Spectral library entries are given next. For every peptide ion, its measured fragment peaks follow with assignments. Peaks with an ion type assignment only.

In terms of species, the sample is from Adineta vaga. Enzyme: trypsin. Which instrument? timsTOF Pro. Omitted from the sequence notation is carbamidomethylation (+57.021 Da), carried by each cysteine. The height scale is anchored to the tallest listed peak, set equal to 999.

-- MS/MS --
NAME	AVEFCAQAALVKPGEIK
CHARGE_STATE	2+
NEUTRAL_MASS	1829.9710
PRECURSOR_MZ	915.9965
300.154 : 15 [b3] / 412.222 : 21 [internal KPGE] / 508.185 : 22 [internal EFCA] / 543.315 : 194 [y5] / 607.253 : 31 [b5] /
653.398 : 16 [y6-H2O] / 671.410 : 131 [y6] / 678.290 : 17 [b6] / 770.477 : 72 [y7] / 806.349 : 41 [b7] /
830.939 : 22 [y15 2+] / 877.389 : 103 [b8] / 883.561 : 79 [y8] / 954.599 : 110 [y9] / 1025.640 : 106 [y10] /
1061.508 : 23 [b10] / 1153.696 : 17 [y11] / 1160.586 : 16 [b11] / 1224.734 : 36 [y12] / 1384.765 : 73 [y13] /
1531.838 : 90 [y14] / 1660.875 : 65 [y15] / 1830.977 : 999 [precursor]
Match probability: 99%